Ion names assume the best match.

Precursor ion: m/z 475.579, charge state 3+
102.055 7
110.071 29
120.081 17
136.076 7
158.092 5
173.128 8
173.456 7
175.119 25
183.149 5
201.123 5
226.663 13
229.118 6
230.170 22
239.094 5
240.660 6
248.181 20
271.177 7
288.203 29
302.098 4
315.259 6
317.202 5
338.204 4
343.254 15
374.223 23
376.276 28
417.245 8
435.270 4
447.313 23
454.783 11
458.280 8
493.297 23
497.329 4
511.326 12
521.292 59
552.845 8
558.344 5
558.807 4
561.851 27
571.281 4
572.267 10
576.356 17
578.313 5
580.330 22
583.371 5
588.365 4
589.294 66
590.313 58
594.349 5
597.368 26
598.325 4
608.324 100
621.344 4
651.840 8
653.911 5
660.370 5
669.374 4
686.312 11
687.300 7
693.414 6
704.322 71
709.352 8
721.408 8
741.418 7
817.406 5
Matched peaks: [(175.119, "y(1) +R"), (288.203, "y(2) +L"), (417.245, "y(3) +E"), (589.294, "y(5) +N[Deamidated]G"), (704.322, "y(6) +D"), (817.406, "y(7) +L"), (317.202, "b(1) +[TMT6plex]-S"), (374.223, "b(2) +G"), (521.292, "b(3) +F"), (608.324, "b(4) +S"), (721.408, "b(5) +L"), (158.092, "y(1)-NH3"), (271.177, "y(2)-NH3"), (571.281, "y(5)-H2O"), (572.267, "y(5)-NH3"), (686.312, "y(6)-H2O"), (687.300, "y(6)-NH3"), (590.313, "b(4)-H2O"), (493.297, "a(3)"), (580.330, "a(4)"), (693.414, "a(5)"), (173.128, "internal-SL-CO"), (201.123, "internal-SL"), (229.118, "internal-LD"), (302.098, "internal-N[Deamidated]GE"), (102.055, "Imm-E"), (120.081, "Imm-F"), (230.170, "whole tag")]
Sequence: [TMT6plex]-SGFSLDN[Deamidated]GELR
How sure: 90%
Molecular formula: C58[13C]4H98N15[15N]O22; Cleavages seen: 9 of 10; Protein's organism: Homo sapiens; Order taken from the database: N7-G8

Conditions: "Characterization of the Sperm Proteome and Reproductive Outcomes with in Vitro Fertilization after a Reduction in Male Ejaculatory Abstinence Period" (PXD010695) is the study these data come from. Species: Homo sapiens. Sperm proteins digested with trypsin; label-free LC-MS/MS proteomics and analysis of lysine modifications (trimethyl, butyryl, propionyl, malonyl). Cleavage enzyme: trypsin. Run on Orbitrap Fusion, fragmented with HCD.